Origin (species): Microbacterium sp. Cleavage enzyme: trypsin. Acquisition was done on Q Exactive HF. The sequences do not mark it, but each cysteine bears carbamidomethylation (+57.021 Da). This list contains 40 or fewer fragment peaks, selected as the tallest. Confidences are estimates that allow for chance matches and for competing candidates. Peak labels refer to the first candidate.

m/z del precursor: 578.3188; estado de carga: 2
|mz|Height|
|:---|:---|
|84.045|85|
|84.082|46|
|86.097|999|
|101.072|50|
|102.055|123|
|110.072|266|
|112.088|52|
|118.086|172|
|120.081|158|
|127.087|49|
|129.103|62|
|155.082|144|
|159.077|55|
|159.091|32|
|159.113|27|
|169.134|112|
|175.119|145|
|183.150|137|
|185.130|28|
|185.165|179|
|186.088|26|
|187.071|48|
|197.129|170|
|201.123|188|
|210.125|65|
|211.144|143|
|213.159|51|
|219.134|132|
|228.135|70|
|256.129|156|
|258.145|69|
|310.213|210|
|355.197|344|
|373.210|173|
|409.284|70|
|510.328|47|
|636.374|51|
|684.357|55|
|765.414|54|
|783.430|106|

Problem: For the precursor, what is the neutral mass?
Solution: Using (m/z − 1.00728) × 2, the mass is 1154.623 Da.

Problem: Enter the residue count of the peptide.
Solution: Number of residues: 12.

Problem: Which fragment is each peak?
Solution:
m/z 118.086: y1+
m/z 219.134: y2+
m/z 373.210: y4+
m/z 197.129: b2+
m/z 310.213: b3+
m/z 409.284: b4+
m/z 510.328: b5+
m/z 783.430: b8+
m/z 201.123: y2-H2O+
m/z 258.145: y3-H2O+
m/z 355.197: y4-H2O+
m/z 636.374: b7-H2O+
m/z 765.414: b8-H2O+
m/z 169.134: a2+
m/z 127.087: PG-CO internal
m/z 155.082: PG internal
m/z 159.077: TG internal
m/z 183.150: PI-CO internal
m/z 185.165: IV-CO internal
m/z 211.144: PI internal
m/z 213.159: IV internal
m/z 256.129: PGT internal
m/z 84.045: Imm-E-H2O
m/z 86.097: Imm-L/I
m/z 102.055: Imm-E

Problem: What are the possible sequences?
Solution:
* VPIVTGSEPGTV, very strong, 99%